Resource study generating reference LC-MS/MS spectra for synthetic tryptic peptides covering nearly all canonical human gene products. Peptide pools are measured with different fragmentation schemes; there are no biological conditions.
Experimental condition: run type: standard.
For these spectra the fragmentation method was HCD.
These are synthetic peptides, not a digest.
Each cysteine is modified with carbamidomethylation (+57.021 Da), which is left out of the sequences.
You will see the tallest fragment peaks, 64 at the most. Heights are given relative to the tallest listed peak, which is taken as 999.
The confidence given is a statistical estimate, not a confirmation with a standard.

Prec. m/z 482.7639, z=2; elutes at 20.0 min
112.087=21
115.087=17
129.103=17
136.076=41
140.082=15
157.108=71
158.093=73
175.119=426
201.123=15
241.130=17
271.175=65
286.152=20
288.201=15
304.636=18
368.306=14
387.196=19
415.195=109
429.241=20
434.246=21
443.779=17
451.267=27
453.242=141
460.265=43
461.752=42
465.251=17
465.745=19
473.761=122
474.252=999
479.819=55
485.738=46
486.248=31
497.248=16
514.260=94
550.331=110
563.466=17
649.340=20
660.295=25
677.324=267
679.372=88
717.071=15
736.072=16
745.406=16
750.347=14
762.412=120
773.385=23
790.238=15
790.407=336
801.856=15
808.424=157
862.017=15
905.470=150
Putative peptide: REEVYIR (almost certain, 99%)
Mods: none; Theoretical neutral mass: 963.5138 Da; Precursor error: -0.6 ppm; Intensity explained: 79%; Bond coverage: 6 of 6; Measured neutral mass: 963.513 Da
Interpreted peaks: y_1 +R 175.119, y_2 +I 288.201, y_3 +Y 451.267, y_4 +V 550.331, y_5 +E 679.372, y_6 +E 808.424, b_2 +RE 286.152, b_3 +E 415.195, b_4 +V 514.260, b_5 +Y 677.324, b_6 +I 790.407, y_1-H2O 157.108, y_1-NH3 158.093, y_2-NH3 271.175, y_3-NH3 434.246, b_5-NH3 660.295, b_6-NH3 773.385, a_3 387.196, a_6 762.412, precursor-H2O²⁺ 473.761, precursor-NH3²⁺ 474.252, imm R-NH3 112.087, imm Y 136.076